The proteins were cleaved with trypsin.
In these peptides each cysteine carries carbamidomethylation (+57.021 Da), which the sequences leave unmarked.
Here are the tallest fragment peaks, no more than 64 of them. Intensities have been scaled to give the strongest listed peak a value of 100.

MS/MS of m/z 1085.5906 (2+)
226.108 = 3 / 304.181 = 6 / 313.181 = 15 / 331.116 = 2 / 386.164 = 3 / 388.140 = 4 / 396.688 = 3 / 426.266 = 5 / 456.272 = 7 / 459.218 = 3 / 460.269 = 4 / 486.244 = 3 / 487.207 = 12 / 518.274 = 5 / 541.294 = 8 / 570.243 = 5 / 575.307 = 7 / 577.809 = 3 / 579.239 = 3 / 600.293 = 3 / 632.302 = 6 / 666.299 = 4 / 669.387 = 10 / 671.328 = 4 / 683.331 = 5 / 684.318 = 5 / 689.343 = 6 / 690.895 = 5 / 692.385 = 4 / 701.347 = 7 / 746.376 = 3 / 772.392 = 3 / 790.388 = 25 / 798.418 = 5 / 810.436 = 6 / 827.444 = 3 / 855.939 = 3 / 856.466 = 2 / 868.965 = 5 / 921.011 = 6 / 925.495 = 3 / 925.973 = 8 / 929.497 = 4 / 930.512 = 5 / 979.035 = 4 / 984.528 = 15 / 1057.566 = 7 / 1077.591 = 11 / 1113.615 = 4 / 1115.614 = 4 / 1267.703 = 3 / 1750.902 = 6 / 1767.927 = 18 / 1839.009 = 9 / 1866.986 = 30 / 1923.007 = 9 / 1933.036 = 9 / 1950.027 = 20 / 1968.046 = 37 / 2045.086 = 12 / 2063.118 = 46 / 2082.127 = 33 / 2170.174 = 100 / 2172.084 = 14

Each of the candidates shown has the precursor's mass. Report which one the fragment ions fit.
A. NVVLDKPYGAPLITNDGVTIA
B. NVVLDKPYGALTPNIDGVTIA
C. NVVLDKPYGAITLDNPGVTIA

Answer: A

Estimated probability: 99%
Identified fragments:
| m/z | ion |
|---|---|
| 2170.174 | precursor |
| 2063.118 | b20-H2O |
| 1968.046 | b19 |
| 1866.986 | b18 |
| 790.388 | y8 |
| 1950.027 | b19-H2O |
| 1767.927 | b17 |
| 984.528 | b19 2+ |
| 313.181 | b3 |
| 669.387 | b6 |
| 541.294 | b5 |
| 1057.566 | b10 |
| 575.307 | y6 |
| 689.343 | y7 |
| 1750.902 | b17-NH3 |
| 304.181 | y3 |
| 426.266 | b4 |
| 690.895 | b13 2+ |
| 979.035 | y19 2+ |
| 671.328 | y7-H2O |
| 460.269 | y5 |
| 1113.615 | y11 |
| 929.497 | b8 |
| 855.939 | b16 2+ |
| 577.809 | b11 2+ |
| 386.164 | internal NDGV |
| 1267.703 | b12 |
| 772.392 | y8-H2O |
| 925.495 | b18-NH3 2+ |